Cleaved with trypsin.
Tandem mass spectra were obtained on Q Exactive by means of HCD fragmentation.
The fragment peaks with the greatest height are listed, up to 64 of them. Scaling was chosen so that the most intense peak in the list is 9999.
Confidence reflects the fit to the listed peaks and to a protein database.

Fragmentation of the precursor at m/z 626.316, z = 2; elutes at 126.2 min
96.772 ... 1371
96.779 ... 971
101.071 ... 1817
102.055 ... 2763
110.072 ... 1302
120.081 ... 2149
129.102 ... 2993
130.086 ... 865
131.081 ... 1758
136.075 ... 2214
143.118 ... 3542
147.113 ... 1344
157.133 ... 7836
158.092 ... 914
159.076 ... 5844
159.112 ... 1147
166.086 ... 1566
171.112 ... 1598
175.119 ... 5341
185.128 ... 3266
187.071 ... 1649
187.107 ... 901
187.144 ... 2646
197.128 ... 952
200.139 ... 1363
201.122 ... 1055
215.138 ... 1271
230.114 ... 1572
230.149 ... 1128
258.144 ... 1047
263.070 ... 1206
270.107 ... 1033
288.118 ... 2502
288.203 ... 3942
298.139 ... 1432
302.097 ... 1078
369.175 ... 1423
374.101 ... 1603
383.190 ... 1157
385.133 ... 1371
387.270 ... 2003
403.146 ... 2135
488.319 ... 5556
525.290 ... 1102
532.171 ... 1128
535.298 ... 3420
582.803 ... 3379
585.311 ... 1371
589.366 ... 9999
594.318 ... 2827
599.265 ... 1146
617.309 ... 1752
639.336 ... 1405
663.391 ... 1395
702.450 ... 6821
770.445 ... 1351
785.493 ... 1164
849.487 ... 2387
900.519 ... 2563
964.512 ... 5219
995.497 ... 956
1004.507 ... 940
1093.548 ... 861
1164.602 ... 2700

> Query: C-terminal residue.
The residue is arginine (R).

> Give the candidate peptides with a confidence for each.
1. TGEDM(ox)LTTVLR (prob. 99%)

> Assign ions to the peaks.
175.119	y1
288.203	y2
387.270	y3
488.319	y4
589.366	y5
702.450	y6
849.487	y7
964.512	y8
1093.548	y9
159.076	b2
288.118	b3
403.146	b4
158.092	y1-NH3
900.519	y8-CH4SO
270.107	b3-H2O
385.133	b4-H2O
532.171	b5-H2O
599.265	b6-CH4SO
131.081	a2
594.318	p-CH4SO^2
617.309	p-H2O^2
187.071	int GE
187.144	int LT-CO
197.128	int LT-H2O
201.122	int TV
215.138	int LT
263.070	int DM(ox)
302.097	int GED
102.055	imm. E

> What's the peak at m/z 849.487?
The identity of the m/z 849.487 peak is y7: the last 7 residues (MLTTVLR), charge 1+.

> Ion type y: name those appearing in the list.
y1, y2, y3, y4, y5, y6, y7, y8 and y9.